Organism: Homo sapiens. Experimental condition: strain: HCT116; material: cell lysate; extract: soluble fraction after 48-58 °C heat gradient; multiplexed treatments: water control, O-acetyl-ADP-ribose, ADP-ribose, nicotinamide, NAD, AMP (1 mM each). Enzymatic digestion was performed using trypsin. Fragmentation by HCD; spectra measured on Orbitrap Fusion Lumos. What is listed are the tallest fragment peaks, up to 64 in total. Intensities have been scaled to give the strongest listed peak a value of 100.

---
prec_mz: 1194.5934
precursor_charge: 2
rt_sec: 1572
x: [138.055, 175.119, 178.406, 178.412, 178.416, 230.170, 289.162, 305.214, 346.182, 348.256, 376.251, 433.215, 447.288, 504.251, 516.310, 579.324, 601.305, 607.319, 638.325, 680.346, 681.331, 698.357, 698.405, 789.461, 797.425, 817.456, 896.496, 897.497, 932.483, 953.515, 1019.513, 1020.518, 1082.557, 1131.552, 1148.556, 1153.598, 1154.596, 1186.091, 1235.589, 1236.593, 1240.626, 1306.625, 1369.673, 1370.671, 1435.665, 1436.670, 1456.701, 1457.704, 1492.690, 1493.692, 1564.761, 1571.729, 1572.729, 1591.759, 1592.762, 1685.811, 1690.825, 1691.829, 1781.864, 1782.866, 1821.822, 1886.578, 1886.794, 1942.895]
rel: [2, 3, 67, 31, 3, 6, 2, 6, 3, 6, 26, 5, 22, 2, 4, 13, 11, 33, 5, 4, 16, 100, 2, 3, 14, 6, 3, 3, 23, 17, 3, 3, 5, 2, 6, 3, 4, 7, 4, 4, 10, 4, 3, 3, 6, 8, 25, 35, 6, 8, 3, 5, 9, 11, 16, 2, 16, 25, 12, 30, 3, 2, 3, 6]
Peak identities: y1 175.119; y3 289.162; intact tag 305.214; y4 346.182; a1 348.256; b1 376.251; y5 433.215; b2 447.288; y6 504.251; a3 579.324; y7 601.305; b3 607.319; y8-H2O 680.346; y8-NH3 681.331; y8 698.357; a5 789.461; y9 797.425; b5 817.456; y10 896.496; y10 iso1 897.497; b6 932.483; y11 953.515; b7 1019.513; b7 iso1 1020.518; y12 1082.557; b8 1148.556; y13 1153.598; y13 iso1 1154.596; b9 1235.589; b9 iso1 1236.593; y14 1240.626; b10 1306.625; y15 1369.673; y15 iso1 1370.671; b11 1435.665; b11 iso1 1436.670; y16 1456.701; y16 iso1 1457.704; b12 1492.690; b12 iso1 1493.692; y17 1571.729; y17 iso1 1572.729; b13 1591.759; b13 iso1 1592.762; b14 1690.825; b14 iso1 1691.829; y19 1781.864
Proposed peptide: [TMTpro]-AAC[Carbamidomethyl]PLDSESAEGVVPPASGGGR
Confidence: confident
Competing matches: n/a
Elemental formula: C93[13C]7H163N27[15N]2O36S; Error: +0.4 ppm; Share of listed intensity explained: 76%; Bonds covered: 19 of 21; Source protein: Transforming acidic coiled-coil-containing protein 2 (TACC2, O95359); Location: 2201-2222; Stretches of unproven order: P4-L5